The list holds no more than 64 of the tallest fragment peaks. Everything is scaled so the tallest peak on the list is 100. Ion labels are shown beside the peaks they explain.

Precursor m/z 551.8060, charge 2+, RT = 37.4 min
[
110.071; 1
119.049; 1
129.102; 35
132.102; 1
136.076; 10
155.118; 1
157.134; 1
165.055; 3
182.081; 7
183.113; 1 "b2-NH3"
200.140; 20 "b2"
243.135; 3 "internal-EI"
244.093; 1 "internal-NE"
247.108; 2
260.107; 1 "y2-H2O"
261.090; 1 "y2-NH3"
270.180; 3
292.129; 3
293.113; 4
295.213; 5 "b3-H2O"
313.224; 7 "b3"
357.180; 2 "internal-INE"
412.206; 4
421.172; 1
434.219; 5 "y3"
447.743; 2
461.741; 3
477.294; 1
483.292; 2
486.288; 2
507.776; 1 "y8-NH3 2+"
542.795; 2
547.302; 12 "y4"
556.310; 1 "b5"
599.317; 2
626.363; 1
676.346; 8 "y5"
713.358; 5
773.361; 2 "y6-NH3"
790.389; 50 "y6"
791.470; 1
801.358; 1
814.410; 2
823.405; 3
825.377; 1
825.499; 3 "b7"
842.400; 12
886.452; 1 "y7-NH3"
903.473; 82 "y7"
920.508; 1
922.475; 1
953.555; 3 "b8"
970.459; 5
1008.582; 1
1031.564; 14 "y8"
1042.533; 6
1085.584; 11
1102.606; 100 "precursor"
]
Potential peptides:
- AKINEIRQM | 0.99
Protein: Poly(rC)-binding protein 2 (PCBP2, Q15366)
Location: 308-316
Taxon: Homo sapiens

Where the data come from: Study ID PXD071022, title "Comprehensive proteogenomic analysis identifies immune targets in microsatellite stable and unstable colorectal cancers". Organism of origin: Homo sapiens. Protease: none. The experiment used Orbitrap Ascend as its mass spectrometer.